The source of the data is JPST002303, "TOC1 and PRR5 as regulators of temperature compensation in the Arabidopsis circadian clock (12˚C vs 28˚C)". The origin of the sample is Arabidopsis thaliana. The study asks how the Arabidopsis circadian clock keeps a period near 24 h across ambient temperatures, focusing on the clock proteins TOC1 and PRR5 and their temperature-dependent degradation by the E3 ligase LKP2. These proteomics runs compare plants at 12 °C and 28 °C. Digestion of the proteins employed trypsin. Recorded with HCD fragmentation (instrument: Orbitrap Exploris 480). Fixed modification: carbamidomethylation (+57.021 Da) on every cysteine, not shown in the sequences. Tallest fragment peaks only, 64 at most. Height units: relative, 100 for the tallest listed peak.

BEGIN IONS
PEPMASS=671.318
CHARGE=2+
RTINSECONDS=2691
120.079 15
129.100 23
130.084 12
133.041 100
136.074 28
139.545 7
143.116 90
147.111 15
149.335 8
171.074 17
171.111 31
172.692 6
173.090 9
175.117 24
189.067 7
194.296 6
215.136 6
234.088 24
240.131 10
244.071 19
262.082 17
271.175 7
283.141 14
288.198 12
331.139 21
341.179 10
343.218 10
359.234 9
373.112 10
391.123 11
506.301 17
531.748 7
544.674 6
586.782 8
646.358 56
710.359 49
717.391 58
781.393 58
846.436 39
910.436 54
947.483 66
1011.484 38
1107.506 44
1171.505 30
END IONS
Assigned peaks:
mz,ion
175.117,y1
288.198,y2
359.234,y3
506.301,y4
710.359,y6
781.393,y7
910.436,y8
1011.484,y9
1171.505,y10
171.111,b2
331.139,b3
271.175,y2-NH3
646.358,y6-CH4SO
717.391,y7-CH4SO
846.436,y8-CH4SO
947.483,y9-CH4SO
1107.506,y10-CH4SO
143.116,a2
234.088,internal CT-CO
244.071,internal CT-H2O
262.082,internal CT
373.112,internal CTE-H2O
391.123,internal CTE
120.079,imm(F)
133.041,imm(C(cam))
Top candidate: AVCTEAGM(ox)FALR (99%)
Mods: oxidation on M8
Calculated monoisotopic mass: 1340.6217 Da
Bonds covered: 9 of 11
Neutral mass: 1340.621 Da
Stretches of unproven order: A1-V2, G7-M8